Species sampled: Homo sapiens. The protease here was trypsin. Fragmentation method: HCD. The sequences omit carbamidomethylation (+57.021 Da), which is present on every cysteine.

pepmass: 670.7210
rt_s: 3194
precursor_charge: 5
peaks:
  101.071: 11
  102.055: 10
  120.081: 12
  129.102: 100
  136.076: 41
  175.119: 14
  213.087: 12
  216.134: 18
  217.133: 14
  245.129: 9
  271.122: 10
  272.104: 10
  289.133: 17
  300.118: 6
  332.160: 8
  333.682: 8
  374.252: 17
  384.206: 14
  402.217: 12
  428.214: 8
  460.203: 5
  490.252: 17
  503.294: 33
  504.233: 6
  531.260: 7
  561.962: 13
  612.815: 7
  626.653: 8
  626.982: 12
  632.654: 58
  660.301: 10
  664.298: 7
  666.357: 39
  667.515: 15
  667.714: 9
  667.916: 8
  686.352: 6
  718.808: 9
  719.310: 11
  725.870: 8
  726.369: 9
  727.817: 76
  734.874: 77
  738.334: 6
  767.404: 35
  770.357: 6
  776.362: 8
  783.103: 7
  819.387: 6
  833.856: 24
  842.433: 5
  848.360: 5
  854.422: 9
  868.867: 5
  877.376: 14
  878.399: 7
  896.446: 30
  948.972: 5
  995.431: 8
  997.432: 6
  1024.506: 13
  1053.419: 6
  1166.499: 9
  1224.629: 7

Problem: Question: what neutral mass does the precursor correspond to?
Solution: The value is 3348.569 Da, the product of (m/z − 1.00728) and 5.

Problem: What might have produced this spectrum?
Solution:
- CKLEEMGFKDTDPDSKPFSLQETYEAKR | firm

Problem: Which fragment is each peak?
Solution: Q immonium 101.071; E immonium 102.055; F immonium 120.081; Y immonium 136.076; y1 175.119; internal DP 213.087; internal SK 216.134; internal PF-CO 217.133; internal PF 245.129; b2-H2O 271.122; b2-NH3 272.104; b2 289.133; internal PDS 300.118; internal PFS 332.160; y5^2 333.682; y3 374.252; y6^2 384.206; b3 402.217; internal PDSK 428.214; internal KDTD 460.203; y12^3 490.252; y4 503.294; b4 531.260; y14^3 561.962; y10^2 612.815; y16^3 632.654; b5 660.301; y5 666.357; y11^2 686.352; b12-H2O^2 718.808; b12-NH3^2 719.310; y12-H2O^2 725.870; y12-H2O^2 13C 726.369; b12^2 727.817; y12^2 734.874; b19^3 738.334; y6 767.404; b14^2 833.856; y14^2 842.433; b7 848.360; b15-NH3^2 868.867; b15^2 877.376; y7 896.446; b8 995.431; y8 1024.506; y10 1224.629

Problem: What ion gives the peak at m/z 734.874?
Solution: Identity of m/z 734.874: y12^2 - the last 12 residues (PFSLQETYEAKR), charge 2+.